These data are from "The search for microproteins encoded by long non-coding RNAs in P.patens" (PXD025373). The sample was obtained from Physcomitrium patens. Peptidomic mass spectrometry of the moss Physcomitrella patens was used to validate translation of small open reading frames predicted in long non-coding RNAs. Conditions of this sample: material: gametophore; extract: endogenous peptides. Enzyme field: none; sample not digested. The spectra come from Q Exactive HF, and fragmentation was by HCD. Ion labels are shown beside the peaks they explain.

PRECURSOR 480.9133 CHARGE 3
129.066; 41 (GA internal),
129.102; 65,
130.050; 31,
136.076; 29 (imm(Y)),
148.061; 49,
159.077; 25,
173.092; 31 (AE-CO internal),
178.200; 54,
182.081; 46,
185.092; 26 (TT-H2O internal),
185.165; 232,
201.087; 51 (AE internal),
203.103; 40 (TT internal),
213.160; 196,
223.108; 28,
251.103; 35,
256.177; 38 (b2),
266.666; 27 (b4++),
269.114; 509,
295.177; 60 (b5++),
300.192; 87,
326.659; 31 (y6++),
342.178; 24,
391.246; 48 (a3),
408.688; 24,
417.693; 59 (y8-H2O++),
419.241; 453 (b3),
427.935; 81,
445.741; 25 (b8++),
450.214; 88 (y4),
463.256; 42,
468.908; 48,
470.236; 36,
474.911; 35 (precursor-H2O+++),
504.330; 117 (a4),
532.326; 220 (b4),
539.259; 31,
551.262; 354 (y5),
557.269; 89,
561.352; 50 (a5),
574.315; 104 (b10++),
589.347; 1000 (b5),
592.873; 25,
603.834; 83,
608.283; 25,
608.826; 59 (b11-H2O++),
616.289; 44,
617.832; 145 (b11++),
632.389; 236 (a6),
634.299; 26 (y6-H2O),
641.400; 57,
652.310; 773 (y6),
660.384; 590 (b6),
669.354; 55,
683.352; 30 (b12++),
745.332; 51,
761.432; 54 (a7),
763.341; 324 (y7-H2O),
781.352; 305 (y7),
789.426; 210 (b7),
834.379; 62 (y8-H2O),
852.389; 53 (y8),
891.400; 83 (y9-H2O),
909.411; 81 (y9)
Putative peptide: RVYLGAETTRSMG
How sure: 99%
Mods: none
Theoretical neutral mass: 1439.7191 Da
Error: -0.7 ppm
Cleavages seen: 11 of 12
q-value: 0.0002
Observed mass: 1439.718 Da